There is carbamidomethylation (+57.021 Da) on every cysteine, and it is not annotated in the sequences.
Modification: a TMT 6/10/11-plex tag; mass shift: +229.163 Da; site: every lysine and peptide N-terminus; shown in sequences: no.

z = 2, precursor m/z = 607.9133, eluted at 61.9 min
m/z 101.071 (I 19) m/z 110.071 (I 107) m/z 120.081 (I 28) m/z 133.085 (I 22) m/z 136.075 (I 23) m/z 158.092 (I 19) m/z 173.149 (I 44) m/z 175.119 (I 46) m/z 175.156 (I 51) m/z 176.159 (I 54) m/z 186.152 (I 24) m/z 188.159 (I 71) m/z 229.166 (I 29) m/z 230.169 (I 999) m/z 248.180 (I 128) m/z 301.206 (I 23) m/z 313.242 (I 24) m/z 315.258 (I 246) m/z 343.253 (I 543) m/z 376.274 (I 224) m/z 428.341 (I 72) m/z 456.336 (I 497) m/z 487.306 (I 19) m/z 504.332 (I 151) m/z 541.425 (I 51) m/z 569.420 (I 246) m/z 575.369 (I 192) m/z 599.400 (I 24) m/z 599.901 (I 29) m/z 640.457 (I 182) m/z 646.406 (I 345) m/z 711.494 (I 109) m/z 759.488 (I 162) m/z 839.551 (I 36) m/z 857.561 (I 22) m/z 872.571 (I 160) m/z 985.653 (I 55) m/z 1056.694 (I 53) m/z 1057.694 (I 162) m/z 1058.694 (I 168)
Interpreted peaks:
m/z 376.274: y1
m/z 504.332: y2
m/z 575.369: y3
m/z 646.406: y4
m/z 759.488: y5
m/z 872.571: y6
m/z 343.253: b1
m/z 456.336: b2
m/z 569.420: b3
m/z 640.457: b4
m/z 711.494: b5
m/z 839.551: b6
m/z 487.306: y2-17
m/z 315.258: a1
m/z 428.341: a2
m/z 541.425: a3
m/z 599.400: prec-17^2
m/z 101.071: immonium Q
m/z 230.169: whole tag
m/z 599.901: prec-17^2 isotope
ID: LLIAAQK
Estimated confidence: 99%
PTMs: only the fixed ones; Chemical formula: C51[13C]8H105N11[15N]2O13; Calculated mass: 1213.8164 Da; Error: -3.6 ppm; Bond coverage: 6 of 6; Measured neutral mass: 1213.812 Da

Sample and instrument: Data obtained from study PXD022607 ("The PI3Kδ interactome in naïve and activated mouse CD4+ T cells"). The specimen is from Mus musculus. The sample: material: CD4+ T cell blasts; extract: streptavidin affinity purification; mixed: p110δ-AviTag vs control pull-down, unstimulated vs TCR-stimulated. The digestion used trypsin. Spectra from Q Exactive Plus, fragmentation method HCD.